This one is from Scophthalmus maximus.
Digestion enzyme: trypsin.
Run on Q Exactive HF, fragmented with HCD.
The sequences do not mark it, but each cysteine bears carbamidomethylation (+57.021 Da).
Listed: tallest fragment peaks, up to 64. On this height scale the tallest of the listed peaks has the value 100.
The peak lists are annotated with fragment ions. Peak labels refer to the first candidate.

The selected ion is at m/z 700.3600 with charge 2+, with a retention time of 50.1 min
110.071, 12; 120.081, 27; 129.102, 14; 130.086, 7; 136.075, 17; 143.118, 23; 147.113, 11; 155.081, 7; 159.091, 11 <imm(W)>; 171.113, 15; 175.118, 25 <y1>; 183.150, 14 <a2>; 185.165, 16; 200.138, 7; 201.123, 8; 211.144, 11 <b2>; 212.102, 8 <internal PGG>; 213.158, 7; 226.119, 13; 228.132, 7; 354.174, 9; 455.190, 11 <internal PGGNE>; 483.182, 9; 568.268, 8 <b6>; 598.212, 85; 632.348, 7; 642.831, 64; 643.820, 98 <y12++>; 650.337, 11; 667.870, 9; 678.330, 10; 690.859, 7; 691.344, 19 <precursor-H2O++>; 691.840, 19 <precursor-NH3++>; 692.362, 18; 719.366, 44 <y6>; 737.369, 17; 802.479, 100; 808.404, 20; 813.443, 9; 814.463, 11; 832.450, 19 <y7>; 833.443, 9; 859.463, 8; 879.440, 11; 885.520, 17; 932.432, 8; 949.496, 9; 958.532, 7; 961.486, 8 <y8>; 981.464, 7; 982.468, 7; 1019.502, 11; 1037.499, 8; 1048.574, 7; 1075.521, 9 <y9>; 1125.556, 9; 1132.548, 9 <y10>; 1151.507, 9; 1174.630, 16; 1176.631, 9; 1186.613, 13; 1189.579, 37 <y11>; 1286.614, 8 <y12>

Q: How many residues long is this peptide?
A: Length: 13 residues.

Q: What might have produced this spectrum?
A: LPGGNEIGMVAWR (0.99)

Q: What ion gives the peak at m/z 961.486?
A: The ion at m/z 961.486 is y8, corresponding to the last 8 residues (EIGMVAWR), charge 1+.

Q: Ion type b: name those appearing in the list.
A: b2 and b6.

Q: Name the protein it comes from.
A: acetyl-CoA carboxylase (F2P81_008647, A0A6A4SW95), residues 1655 to 1667; the same sequence is also encoded elsewhere (other genes: 1).